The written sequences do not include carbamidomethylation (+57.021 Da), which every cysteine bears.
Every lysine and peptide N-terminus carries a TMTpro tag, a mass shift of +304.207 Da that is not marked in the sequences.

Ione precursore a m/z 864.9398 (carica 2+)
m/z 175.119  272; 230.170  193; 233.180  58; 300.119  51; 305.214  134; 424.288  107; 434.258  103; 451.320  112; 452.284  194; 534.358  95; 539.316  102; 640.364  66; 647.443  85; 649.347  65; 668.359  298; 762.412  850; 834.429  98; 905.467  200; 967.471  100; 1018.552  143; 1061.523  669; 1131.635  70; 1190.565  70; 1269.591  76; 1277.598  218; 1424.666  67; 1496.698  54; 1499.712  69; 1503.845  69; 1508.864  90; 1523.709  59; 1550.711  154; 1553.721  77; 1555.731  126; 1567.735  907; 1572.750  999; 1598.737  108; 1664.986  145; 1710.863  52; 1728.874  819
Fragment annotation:
175.119: y1 +R
762.412: y8
1061.523: y11 +PSD
1190.565: y12 +E
1277.598: y13 +S
452.284: b1 +F
539.316: b2 +S
668.359: b3 +E
967.471: b6 +PSD
1269.591: b10
834.429: b5-H2O
424.288: a1
640.364: a3
1728.874: p
300.119: internal PSD
305.214: intact tag
Likeliest peptide: FSEPSDSSGAITAR
ID confidence: 90%
Molecular formula: C67[13C]7H118N18[15N]2O27
Error: -0.0 ppm
Share of listed intensity explained: 50%
Cleavages seen: 6 of 13
Organism: Homo sapiens
Neutral mass: 1727.865 Da
Peptide ends: one end was not made by the enzyme

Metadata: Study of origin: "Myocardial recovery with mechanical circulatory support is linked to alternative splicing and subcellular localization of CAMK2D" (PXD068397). Sample source (organism): Homo sapiens. Protease used: trypsin. Spectra were acquired on Q Exactive HF-X. Fragments with a clear isotope pattern were recalculated as singly charged ions.